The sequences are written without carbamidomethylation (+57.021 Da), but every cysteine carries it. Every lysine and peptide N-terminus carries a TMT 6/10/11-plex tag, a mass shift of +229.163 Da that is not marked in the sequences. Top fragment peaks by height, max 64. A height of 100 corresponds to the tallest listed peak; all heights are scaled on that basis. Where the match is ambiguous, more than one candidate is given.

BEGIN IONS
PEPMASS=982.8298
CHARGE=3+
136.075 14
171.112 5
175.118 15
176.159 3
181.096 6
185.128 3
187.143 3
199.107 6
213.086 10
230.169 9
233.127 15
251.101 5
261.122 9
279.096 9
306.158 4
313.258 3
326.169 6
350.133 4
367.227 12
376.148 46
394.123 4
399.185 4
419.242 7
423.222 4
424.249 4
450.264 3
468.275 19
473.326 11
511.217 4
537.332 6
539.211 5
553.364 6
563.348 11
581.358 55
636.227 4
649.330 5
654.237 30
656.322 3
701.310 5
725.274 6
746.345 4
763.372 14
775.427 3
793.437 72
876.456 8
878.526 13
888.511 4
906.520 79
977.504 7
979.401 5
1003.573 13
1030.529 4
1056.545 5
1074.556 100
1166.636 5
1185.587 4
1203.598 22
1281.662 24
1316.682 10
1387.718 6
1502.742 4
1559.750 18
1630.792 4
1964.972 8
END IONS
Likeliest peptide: HTLPDLPYDYDALEPTINTEIMR
Posterior probability: 99%
Other possibilities: -
Molecular formula: C129[13C]4H205N30[15N]O42S
Precursor error: -0.3 ppm
Cleavages seen: 20 of 22
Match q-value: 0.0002
Measured neutral mass: 2945.468 Da
Order not fixed by the main ion series: P4-D5, T19-E20
Fragment matches:
175.12,y1
306.16,y2
419.24,y3
649.33,y5
763.37,y6
876.46,y7
977.50,y8
1074.56,y9
1203.60,y10
1316.68,y11
1387.72,y12
1502.74,y13
367.23,b1
468.28,b2
581.36,b3
793.44,b5
906.52,b6
1003.57,b7
1166.64,b8
1281.66,b9
1559.75,b11
1630.79,b12
746.35,y6-17
1056.55,y9-18
1185.59,y10-18
450.26,b2-18
563.35,b3-18
775.43,b5-18
888.51,b6-18
553.36,a3
878.53,a6
171.11,int. PT-28
181.10,int. PT-18
185.13,int. AL
199.11,int. PT
213.09,int. PD
233.13,int. PY-28
251.10,int. YD-28
261.12,int. PY
279.10,int. YD
326.17,int. LPD
350.13,int. YDA
376.15,int. PYD
394.12,int. DYD
423.22,int. PDLP
539.21,int. PYDY
654.24,int. PYDYD
656.32,int. PTINTE
701.31,int. PDLPYD
725.27,int. PYDYDA
136.08,immonium Y
230.17,cleaved tag

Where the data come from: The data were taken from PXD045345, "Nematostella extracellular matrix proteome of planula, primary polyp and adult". Organism of origin: Nematostella vectensis. Sample details: material: decellularized mesoglea (extracellular matrix). Proteins were cut into peptides with trypsin. Acquisition instrument: Q Exactive.